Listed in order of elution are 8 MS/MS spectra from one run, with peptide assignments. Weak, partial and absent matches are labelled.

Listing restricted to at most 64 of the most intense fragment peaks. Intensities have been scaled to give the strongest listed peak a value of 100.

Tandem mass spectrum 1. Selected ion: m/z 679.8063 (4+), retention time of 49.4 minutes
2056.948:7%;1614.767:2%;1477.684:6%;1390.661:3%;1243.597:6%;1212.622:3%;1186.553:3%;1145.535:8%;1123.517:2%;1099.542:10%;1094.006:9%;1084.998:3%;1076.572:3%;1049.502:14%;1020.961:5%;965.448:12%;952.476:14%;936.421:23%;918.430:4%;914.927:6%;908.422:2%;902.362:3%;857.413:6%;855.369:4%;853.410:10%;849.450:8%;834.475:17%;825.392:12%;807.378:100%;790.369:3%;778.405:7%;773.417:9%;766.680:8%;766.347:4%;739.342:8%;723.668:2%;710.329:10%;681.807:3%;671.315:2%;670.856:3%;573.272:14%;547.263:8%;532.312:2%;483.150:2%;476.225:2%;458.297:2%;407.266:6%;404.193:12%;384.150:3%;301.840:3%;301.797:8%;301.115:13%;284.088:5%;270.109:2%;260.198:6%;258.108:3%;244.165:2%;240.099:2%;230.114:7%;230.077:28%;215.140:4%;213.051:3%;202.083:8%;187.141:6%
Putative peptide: NDATQEQTDVHSFGHLEPYAD(-18.01)GFR 0.85; or another sequence or form 0.15
Elemental formula: C118H166N34O41
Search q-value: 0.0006
Source protein: Catalase-peroxidase (katG, A0A8S8ZXI8)
Location: 536-559
Measured neutral mass: 2715.196 Da
Interpreted peaks:
| m/z | ion |
|---|---|
| 202.083 | a2 |
| 213.051 | b2-NH3 |
| 230.077 | b2 |
| 230.114 | internal TQ |
| 240.099 | internal QE-H2O |
| 258.108 | internal QE |
| 284.088 | b3-NH3 |
| 301.115 | b3 |
| 384.150 | b4-H2O |
| 404.193 | y7(2+) |
| 476.225 | y4 |
| 547.263 | y5 |
| 710.329 | y6 |
| 739.342 | y13(2+) |
| 807.378 | y7 |
| 857.413 | y15(2+) |
| 914.927 | y16(2+) |
| 936.421 | y8 |
| 965.448 | y17(2+) |
| 1020.961 | y18-NH3(2+) |
| 1049.502 | y9 |
| 1084.998 | y19-H2O(2+) |
| 1094.006 | y19(2+) |
| 1186.553 | y10 |
| 1243.597 | y11 |
| 1390.661 | y12 |
| 1477.684 | y13 |
| 1614.767 | y14 |

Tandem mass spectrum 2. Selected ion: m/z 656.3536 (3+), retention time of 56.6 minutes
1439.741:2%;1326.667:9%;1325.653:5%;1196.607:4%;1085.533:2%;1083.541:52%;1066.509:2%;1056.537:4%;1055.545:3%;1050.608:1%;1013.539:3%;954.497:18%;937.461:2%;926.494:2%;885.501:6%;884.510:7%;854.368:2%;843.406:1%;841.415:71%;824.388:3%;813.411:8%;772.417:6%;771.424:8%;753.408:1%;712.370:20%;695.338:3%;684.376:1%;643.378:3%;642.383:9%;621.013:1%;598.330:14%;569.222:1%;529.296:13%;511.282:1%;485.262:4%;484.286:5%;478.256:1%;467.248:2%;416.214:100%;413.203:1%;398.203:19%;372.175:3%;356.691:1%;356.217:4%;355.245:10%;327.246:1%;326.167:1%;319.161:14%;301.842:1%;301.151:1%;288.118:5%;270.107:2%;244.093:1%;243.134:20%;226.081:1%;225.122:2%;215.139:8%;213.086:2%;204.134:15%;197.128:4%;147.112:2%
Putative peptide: RVVENNELELEIIPN(+0.98)GK 0.99
Elemental formula: C85H143N23O30
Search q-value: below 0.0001
Source protein: UTP--glucose-1-phosphate uridylyltransferase (SMACR_04810, A0A8S8ZWD4)
Location: 350-366
Measured neutral mass: 1966.039 Da
Interpreted peaks:
| m/z | ion |
|---|---|
| 147.112 | y1 |
| 204.134 | y2 |
| 213.086 | internal PN(+0.98) |
| 215.139 | internal EL-CO |
| 225.122 | internal EL-H2O |
| 226.081 | internal EN-H2O |
| 243.134 | internal EL |
| 244.093 | internal EN |
| 270.107 | internal PN(+0.98)G |
| 301.151 | y3-H2O |
| 319.161 | y3 |
| 326.167 | internal IPN(+0.98) |
| 327.246 | a3 |
| 355.245 | b3 |
| 356.217 | internal LEL |
| 356.691 | b6(2+) |
| 372.175 | internal ELE |
| 398.203 | y4-H2O |
| 416.214 | y4 |
| 484.286 | b4 |
| 485.262 | internal ELEL |
| 529.296 | y5 |
| 598.330 | b5 |
| 642.383 | y6 |
| 684.376 | a6 |
| 695.338 | b6-NH3 |
| 712.370 | b6 |
| 753.408 | y7-H2O |
| 771.424 | y7 |
| 824.388 | b7-NH3 |
| 841.415 | b7 |
| 884.510 | y8 |
| 937.461 | b8-NH3 |
| 954.497 | b8 |
| 1013.539 | y9 |
| 1055.545 | a9 |
| 1066.509 | b9-NH3 |
| 1083.541 | b9 |
| 1325.653 | b11 |

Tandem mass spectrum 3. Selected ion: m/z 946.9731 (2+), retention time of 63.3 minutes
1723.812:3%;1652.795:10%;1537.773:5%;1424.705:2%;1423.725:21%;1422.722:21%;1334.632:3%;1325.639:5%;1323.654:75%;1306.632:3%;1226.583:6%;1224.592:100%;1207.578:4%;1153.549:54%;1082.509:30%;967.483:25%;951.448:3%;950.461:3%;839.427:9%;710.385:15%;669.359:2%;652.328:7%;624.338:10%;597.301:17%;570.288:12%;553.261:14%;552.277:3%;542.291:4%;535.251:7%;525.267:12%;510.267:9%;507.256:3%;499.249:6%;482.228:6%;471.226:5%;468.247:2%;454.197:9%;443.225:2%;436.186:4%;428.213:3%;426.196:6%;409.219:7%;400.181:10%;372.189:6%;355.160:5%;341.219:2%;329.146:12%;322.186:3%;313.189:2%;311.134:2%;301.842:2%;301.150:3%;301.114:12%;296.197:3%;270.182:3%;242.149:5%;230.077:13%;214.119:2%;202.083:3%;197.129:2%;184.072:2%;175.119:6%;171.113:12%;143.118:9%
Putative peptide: GLANN(+0.98)VVAADQELSTSFR 0.55; or GLAN(+0.98)NVVAADQELSTSFR 0.45
Too few site-determining ions to place the modification firmly.
Source protein: Glycolipid transfer protein domain-containing protein (SMACR_01205, A0A8S8ZVZ2)
Location: 117-134
Measured neutral mass: 1891.932 Da
Interpreted peaks, taking the likeliest candidate:
| m/z | ion |
|---|---|
| 143.118 | a2 |
| 171.113 | b2 |
| 175.119 | y1 |
| 202.083 | internal NN(+0.98)-CO |
| 230.077 | internal NN(+0.98) |
| 242.149 | b3 |
| 270.182 | internal VVA |
| 301.114 | internal ANN(+0.98) |
| 322.186 | y2 |
| 329.146 | internal NN(+0.98)V |
| 341.219 | internal VVAA |
| 400.181 | internal ANN(+0.98)V |
| 409.219 | y3 |
| 428.213 | internal NN(+0.98)VV |
| 454.197 | b5-NH3 |
| 510.267 | y4 |
| 542.291 | a6 |
| 552.277 | b6-H2O |
| 553.261 | b6-NH3 |
| 570.288 | b6 |
| 597.301 | y5 |
| 652.328 | b7-NH3 |
| 669.359 | b7 |
| 710.385 | y6 |
| 839.427 | y7 |
| 950.461 | y8-NH3 |
| 967.483 | y8 |
| 1082.509 | y9 |
| 1153.549 | y10 |
| 1224.592 | y11 |
| 1306.632 | y12-NH3 |
| 1323.654 | y12 |
| 1422.722 | y13 |
| 1423.725 | y13 iso1 |

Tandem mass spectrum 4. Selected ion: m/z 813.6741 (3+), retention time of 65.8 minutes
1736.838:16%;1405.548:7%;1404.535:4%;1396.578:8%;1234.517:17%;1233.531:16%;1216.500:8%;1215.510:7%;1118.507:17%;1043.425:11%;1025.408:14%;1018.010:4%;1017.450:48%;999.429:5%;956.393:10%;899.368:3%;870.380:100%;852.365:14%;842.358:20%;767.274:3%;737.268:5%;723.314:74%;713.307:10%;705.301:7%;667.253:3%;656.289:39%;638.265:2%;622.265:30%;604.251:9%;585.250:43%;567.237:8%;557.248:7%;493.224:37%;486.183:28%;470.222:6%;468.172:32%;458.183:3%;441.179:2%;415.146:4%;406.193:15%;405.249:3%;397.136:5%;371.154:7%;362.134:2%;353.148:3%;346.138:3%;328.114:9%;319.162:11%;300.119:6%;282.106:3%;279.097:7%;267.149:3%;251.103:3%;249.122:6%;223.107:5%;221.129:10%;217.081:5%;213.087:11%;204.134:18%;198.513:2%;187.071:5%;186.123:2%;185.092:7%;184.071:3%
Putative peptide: DPDSAVAGEGGSYDTFFTESSN(+0.98)GK 0.99
Elemental formula: C103H147N25O44
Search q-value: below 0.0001
Source protein: Tubulin alpha chain (SMACR_04628, A0A8S9A4Y9)
Location: 38-61
Measured neutral mass: 2438.000 Da
Interpreted peaks:
| m/z | ion |
|---|---|
| 185.092 | a2 |
| 186.123 | y2-H2O |
| 187.071 | internal GE |
| 204.134 | y2 |
| 213.087 | b2 |
| 217.081 | internal DT |
| 221.129 | internal TF-CO |
| 223.107 | internal SY-CO |
| 249.122 | internal TF |
| 251.103 | internal SY |
| 279.097 | internal YD |
| 300.119 | a3 |
| 319.162 | y3 |
| 328.114 | b3 |
| 371.154 | internal PDSA |
| 397.136 | b4-H2O |
| 406.193 | y4 |
| 415.146 | b4 |
| 468.172 | b5-H2O |
| 470.222 | internal PDSAV |
| 486.183 | b5 |
| 493.224 | y5 |
| 567.237 | b6-H2O |
| 585.250 | b6 |
| 604.251 | y6-H2O |
| 622.265 | y6 |
| 656.289 | b7 |
| 705.301 | y7-H2O |
| 713.307 | b8 |
| 723.314 | y7 |
| 842.358 | b9 |
| 852.365 | y8-H2O |
| 870.380 | y8 |
| 899.368 | b10 |
| 956.393 | b11 |
| 999.429 | y9-H2O |
| 1017.450 | y9 |
| 1025.408 | b12-H2O |
| 1043.425 | b12 |
| 1118.507 | y10 |
| 1215.510 | y11-H2O |
| 1216.500 | y11-NH3 |
| 1233.531 | y11 |
| 1396.578 | y12 |

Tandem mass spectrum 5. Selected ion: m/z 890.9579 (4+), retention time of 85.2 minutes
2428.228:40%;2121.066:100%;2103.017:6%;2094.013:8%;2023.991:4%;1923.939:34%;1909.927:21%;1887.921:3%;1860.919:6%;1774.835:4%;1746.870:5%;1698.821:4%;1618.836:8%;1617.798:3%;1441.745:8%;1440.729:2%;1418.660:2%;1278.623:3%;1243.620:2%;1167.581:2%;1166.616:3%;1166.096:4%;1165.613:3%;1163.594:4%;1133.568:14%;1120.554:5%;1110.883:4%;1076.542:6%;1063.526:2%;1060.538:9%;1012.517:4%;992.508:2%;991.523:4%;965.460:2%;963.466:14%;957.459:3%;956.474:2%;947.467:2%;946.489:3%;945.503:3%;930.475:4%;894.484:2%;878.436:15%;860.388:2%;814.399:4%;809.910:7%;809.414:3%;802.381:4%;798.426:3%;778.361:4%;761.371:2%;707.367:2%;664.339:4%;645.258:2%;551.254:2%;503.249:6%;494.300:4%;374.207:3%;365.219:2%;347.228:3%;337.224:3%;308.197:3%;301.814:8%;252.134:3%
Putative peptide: LGKIEEQFMGPPIPLYEPLEDGRNDNIFISK at M+1 0.40; or another sequence or form 0.60
Measured neutral mass: 3559.802 Da (M+1 peak)
Interpreted peaks:
| m/z | ion |
|---|---|
| 252.134 | internal GPP |
| 308.197 | internal PPI |
| 347.228 | y3 |
| 365.219 | internal GPPI |
| 374.207 | internal PLY |
| 494.300 | y4 |
| 503.249 | internal PLYE |
| 664.339 | b12(2+) |
| 707.367 | y18(3+) |
| 798.426 | b7 |
| 809.414 | y14(2+) |
| 809.910 | y14(2+) iso1 |
| 945.503 | b8 |
| 1060.538 | y18(2+) |
| 1076.542 | b9 |
| 1133.568 | b10 |
| 1163.594 | y10 |
| 1165.613 | y20(2+) |
| 1278.623 | y11 |
| 1440.729 | b13 |
| 1617.798 | y14 |
| 1698.821 | b30-NH3(2+) |
| 1746.870 | y15 |
| 1909.927 | y16 |
| 2103.017 | y18-NH3 |

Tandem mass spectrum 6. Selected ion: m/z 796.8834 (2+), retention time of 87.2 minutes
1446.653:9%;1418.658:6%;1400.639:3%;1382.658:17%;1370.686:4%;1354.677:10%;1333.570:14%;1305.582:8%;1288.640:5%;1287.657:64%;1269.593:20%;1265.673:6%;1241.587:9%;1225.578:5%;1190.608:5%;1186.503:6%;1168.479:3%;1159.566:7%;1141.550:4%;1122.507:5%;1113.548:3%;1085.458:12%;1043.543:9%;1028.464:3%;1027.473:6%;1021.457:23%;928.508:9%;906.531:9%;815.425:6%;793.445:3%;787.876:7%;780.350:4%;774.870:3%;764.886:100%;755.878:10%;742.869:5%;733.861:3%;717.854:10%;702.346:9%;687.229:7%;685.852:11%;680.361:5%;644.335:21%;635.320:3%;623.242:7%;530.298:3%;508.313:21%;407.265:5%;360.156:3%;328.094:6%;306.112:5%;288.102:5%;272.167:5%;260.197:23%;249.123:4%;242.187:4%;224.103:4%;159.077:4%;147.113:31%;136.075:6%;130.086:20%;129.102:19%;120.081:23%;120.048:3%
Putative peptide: GTM(+15.99)PFDILGDTFLK + a sodium ion in place of a proton (+21.982 Da) (site open) 0.90
Source protein: Peptidase A1 domain-containing protein (SMACR_07843, A0A8S8ZLD4)
Location: 414-427
Measured neutral mass: 1591.752 Da
Interpreted peaks:
| m/z | ion |
|---|---|
| 120.081 | immonium F |
| 129.102 | y1-H2O |
| 130.086 | y1-NH3 |
| 147.113 | y1 |
| 159.077 | b2 |
| 242.187 | y2-H2O |
| 249.123 | internal TF |
| 260.197 | y2 |
| 288.102 | b3-H2O |
| 306.112 | b3 |
| 407.265 | y3 |
| 508.313 | y4 |
| 623.242 | b6-CH4SO |
| 635.320 | y11-H2O(2+) |
| 644.335 | y11(2+) |
| 680.361 | y6 |
| 685.852 | y12-CH4SO(2+) |
| 717.854 | y12(2+) |
| 764.886 | parent-CH4SO(2+) |
| 787.876 | parent-H2O(2+) |
| 793.445 | y7 |
| 906.531 | y8 |
| 1021.457 | b10-CH4SO |
| 1043.543 | y9 |
| 1085.458 | b10 |
| 1122.507 | b11-CH4SO |
| 1186.503 | b11 |
| 1190.608 | y10 |
| 1287.657 | y11 |
| 1305.582 | a12 |
| 1333.570 | b12 |
| 1382.658 | b13-CH4SO |
| 1418.658 | a13 |
| 1446.653 | b13 |

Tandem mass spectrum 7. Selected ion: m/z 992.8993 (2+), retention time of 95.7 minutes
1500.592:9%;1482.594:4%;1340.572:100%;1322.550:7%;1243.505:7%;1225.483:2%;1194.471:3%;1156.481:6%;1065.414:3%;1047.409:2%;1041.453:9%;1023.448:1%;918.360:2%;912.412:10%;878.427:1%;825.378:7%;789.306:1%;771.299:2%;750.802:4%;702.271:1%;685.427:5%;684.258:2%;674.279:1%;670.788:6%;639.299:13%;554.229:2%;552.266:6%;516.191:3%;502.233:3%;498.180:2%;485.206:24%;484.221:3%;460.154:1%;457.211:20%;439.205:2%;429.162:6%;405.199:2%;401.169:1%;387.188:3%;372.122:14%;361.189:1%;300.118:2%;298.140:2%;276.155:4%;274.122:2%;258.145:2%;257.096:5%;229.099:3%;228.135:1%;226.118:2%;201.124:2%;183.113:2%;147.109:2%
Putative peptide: C(+39.99)LDLC(+57.02)PSDESWSFEEK 0.75; or another sequence or form 0.25
Measured neutral mass: 1983.784 Da
Interpreted peaks:
| m/z | ion |
|---|---|
| 229.099 | a2 |
| 257.096 | b2 |
| 258.145 | y2-H2O |
| 274.122 | internal LC(+57.02) |
| 276.155 | y2 |
| 300.118 | internal PSD |
| 372.122 | b3 |
| 387.188 | y3-H2O |
| 405.199 | y3 |
| 429.162 | internal PSDE |
| 457.211 | a4 |
| 485.206 | b4 |
| 502.233 | internal LDLC(+57.02) |
| 516.191 | internal PSDES |
| 552.266 | y4 |
| 639.299 | y5 |
| 670.788 | y11(2+) |
| 702.271 | internal PSDESW |
| 750.802 | y12(2+) |
| 825.378 | y6 |
| 912.412 | y7 |
| 1023.448 | y8-H2O |
| 1041.453 | y8 |
| 1156.481 | y9 |
| 1243.505 | y10 |
| 1322.550 | y11-H2O |
| 1340.572 | y11 |
| 1482.594 | y12-H2O |
| 1500.592 | y12 |

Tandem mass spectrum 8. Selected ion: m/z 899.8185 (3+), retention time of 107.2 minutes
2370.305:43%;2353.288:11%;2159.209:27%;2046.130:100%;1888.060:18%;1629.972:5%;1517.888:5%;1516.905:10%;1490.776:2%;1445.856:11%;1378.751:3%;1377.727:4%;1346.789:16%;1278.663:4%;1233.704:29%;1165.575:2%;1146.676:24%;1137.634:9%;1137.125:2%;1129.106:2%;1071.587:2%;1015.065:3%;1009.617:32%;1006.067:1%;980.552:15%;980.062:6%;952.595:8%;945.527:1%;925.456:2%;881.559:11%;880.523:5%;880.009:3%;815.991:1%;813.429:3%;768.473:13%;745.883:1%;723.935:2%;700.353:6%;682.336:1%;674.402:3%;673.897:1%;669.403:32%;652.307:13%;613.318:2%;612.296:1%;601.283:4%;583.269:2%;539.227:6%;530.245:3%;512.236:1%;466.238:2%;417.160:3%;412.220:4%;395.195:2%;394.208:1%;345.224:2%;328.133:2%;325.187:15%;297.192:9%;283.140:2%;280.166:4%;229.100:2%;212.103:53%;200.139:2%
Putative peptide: C(+39.99)IAPNISAEEIAVLSHGAIVPQVAVR 0.70; or another sequence or form 0.30
Measured neutral mass: 2696.434 Da
Interpreted peaks:
| m/z | ion |
|---|---|
| 212.103 | internal PN |
| 229.100 | a2 |
| 283.140 | internal APN |
| 325.187 | internal PNI |
| 328.133 | b3 |
| 345.224 | y3 |
| 412.220 | internal PNIS |
| 417.160 | internal SAEE |
| 539.227 | b5 |
| 612.296 | internal PNISAE |
| 652.307 | b6 |
| 669.403 | y6 |
| 673.897 | y13(2+) |
| 768.473 | y7 |
| 880.009 | y17(2+) |
| 881.559 | y8 |
| 952.595 | y9 |
| 980.062 | y19(2+) |
| 1009.617 | y10 |
| 1015.065 | y20-NH3(2+) |
| 1071.587 | y21-NH3(2+) |
| 1137.125 | y22(2+) |
| 1146.676 | y11 |
| 1233.704 | y12 |
| 1346.789 | y13 |
| 1445.856 | y14 |
| 1516.905 | y15 |
| 1629.972 | y16 |
| 1888.060 | y18 |
| 2046.130 | y20 |
| 2159.209 | y21 |
| 2353.288 | y23-NH3 |
| 2370.305 | y23 |

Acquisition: The sample was taken from Sordaria macrospora. Digested with trypsin.